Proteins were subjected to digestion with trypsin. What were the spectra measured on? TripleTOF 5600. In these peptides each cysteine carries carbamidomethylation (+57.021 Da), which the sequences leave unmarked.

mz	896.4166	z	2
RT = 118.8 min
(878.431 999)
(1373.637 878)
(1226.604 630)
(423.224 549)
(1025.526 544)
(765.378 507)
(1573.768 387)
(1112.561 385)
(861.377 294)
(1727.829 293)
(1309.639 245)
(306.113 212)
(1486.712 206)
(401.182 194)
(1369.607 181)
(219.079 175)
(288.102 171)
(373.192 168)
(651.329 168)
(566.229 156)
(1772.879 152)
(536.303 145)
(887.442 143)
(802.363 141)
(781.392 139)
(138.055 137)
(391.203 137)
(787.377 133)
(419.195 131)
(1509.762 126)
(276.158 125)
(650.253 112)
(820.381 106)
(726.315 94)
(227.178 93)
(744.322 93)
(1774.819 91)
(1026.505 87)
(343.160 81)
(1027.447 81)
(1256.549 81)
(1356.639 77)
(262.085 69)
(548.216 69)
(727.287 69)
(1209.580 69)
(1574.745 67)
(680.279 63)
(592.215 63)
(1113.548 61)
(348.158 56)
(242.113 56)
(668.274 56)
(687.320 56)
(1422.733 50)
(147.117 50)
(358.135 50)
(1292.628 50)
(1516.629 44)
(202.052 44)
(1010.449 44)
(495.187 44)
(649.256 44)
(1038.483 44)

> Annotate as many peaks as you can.
276.158  y2
423.224  y3
536.303  y4
651.329  y5
765.378  y6
1025.526  y8
1112.561  y9
1226.604  y10
1373.637  y11
687.320  y11^2
1486.712  y12
1573.768  y13
787.377  y13^2
219.079  b2
306.113  b3
419.195  b4
566.229  b5
680.279  b6
1027.447  b9
1256.549  b11
1369.607  b12
1209.580  y10-17
1309.639  y11-64
1356.639  y11-17
1509.762  y13-64
242.113  b3-64
288.102  b3-18
401.182  b4-18
548.216  b5-18
1010.449  b9-17
391.203  a4
262.085  internal M[Oxidation]N
343.160  internal IND
348.158  internal M[Oxidation]SI

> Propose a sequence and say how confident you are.
AM[Oxidation]SIM[Oxidation]NSFINDIFEK (high)